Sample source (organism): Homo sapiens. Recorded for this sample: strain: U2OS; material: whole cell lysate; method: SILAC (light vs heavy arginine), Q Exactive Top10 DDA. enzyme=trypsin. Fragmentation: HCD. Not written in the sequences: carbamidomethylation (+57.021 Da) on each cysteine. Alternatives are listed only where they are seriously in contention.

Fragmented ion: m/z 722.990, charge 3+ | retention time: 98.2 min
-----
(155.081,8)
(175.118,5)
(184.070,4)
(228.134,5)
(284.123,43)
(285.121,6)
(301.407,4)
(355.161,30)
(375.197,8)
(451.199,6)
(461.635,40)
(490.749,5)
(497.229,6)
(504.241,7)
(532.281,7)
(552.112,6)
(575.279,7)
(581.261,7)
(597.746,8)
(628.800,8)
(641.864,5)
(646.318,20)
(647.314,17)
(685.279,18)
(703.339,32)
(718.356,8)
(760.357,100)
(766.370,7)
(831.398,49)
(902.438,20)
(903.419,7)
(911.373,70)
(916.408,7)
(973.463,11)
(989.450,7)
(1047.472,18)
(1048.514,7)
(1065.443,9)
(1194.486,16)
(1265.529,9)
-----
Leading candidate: GPGASGEQ[Deamidated]PEPGEAAAGGAAEEAR
Confidence in the match: 0.99
Formula: C87H135N27O38
Monoisotopic mass: 2165.9461 Da
Explained intensity: 71%
Backbone bonds with an ion: 14 of 23
Protein's organism: Homo sapiens
Precursor neutral mass: 2165.948 Da
Stretches of unproven order: G1-P2, G3-Q8, P9-E10, P11-G12, E22-A23
Assigned peaks: b2 155.081, y1 175.118, internal EPG 284.123, internal PGEA 355.161, y3 375.197, y4 504.241, y5 575.279, y14^2 628.800, y6 646.318, b8 685.279, y7 703.339, y8 760.357, y9 831.398, y10 902.438, b10 911.373, y11 973.463, b12 1065.443, b13 1194.486, b14 1265.529